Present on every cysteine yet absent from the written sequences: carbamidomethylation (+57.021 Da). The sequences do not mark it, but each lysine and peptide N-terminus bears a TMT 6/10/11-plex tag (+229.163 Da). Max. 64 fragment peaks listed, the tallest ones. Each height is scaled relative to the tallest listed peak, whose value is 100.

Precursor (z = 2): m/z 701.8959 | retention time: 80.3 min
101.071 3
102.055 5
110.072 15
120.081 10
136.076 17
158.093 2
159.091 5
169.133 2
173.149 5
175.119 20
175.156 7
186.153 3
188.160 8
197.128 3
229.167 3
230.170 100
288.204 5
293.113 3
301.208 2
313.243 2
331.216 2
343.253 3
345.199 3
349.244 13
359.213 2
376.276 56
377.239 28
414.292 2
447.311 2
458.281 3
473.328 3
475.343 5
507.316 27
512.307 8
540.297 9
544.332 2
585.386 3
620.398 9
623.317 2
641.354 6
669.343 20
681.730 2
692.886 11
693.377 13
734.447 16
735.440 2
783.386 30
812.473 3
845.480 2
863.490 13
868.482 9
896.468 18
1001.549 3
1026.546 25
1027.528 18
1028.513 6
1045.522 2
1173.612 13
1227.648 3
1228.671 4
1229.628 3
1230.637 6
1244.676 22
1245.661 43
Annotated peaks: 376.276 y1, 507.316 y2, 620.398 y3, 734.447 y4, 863.490 y5, 1026.546 y6, 377.239 b1, 540.297 b2, 669.343 b3, 783.386 b4, 896.468 b5, 359.213 y4-NH3++, 845.480 y5-H2O, 349.244 a1, 512.307 a2, 641.354 a3, 692.886 prec-H2O++, 693.377 prec-NH3++, 293.113 internal-YE, 102.055 imm. E, 120.081 imm. F, 136.076 imm. Y, 230.170 tag ion
Likeliest peptide: FYENIMK
P(correct): 99%
Other contenders: none
PTMs: only the fixed ones
Chemical formula: C60[13C]8H105N11[15N]2O16S
Theoretical neutral mass: 1401.7732 Da
Precursor error: +2.9 ppm
Explained intensity: 63%
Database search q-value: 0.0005
From protein: Dedicator of cytokinesis protein 2 (Dock2, Q8C3J5)
Organism: Mus musculus
Observed mass: 1401.777 Da
Residues the ladder does not order: none

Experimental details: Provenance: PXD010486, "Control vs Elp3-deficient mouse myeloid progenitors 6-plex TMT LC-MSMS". Organism of origin: Mus musculus. FACS-sorted Lin- Sca1- Kit+ cells; RIPA lysis, methanol-chloroform precipitation, TCEP/iodoacetamide, trypsin; TMT 6-plex labelling, offline C18 reversed-phase fractionation into 10 pools; nanoLC C18, Q Exactive Plus, top-20 DDA HCD. Experimental condition: material: bone marrow myeloid progenitor cells (Lineage- Sca1- Kit+); genotypes mixed: control (Elp3 floxed) and Elp3-deficient (Elp3 floxed vav-iCre), 3 each. Enzymatic digestion was performed using trypsin.